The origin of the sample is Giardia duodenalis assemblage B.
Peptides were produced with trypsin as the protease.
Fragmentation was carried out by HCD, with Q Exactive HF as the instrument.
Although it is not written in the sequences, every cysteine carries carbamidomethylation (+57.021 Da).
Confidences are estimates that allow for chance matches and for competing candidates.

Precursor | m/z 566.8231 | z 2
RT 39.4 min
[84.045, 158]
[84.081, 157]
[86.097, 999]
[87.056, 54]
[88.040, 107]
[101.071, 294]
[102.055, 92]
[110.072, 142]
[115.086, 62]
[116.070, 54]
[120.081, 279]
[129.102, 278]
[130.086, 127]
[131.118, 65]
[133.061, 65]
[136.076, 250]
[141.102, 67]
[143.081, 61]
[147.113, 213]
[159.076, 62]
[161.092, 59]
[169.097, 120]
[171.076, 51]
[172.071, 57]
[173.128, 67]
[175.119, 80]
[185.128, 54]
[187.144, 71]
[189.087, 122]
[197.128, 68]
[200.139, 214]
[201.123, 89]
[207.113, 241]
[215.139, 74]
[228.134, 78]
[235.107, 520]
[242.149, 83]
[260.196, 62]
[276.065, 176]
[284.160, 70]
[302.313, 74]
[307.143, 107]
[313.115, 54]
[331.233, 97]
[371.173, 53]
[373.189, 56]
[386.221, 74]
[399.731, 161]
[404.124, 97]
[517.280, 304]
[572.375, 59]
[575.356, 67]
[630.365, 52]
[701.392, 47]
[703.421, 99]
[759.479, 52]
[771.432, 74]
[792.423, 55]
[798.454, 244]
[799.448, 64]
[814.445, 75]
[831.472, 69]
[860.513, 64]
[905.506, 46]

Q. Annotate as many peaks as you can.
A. Q-NH3 immonium (84.045), K-NH3 immonium (84.081), L/I immonium (86.097), Q immonium (101.071), y1-H2O (129.102), y1-NH3 (130.086), y1 (147.113), a2 (161.092), b2-H2O (171.076), b2 (189.087), y2 (260.196), b3-H2O (284.160), y3 (331.233), internal-LQM (373.189), y5 (572.375), y6 (703.421), y7-NH3 (814.445), y7 (831.472)

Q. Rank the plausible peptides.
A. STLQMIQALK
Assignment confidence: near certain

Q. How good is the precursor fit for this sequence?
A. Taking 566.8234 as the calculated m/z, the error equals -0.5 ppm.

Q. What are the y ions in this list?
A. y1, y2, y3, y5, y6 and y7.

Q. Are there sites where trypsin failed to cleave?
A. No missed cleavages.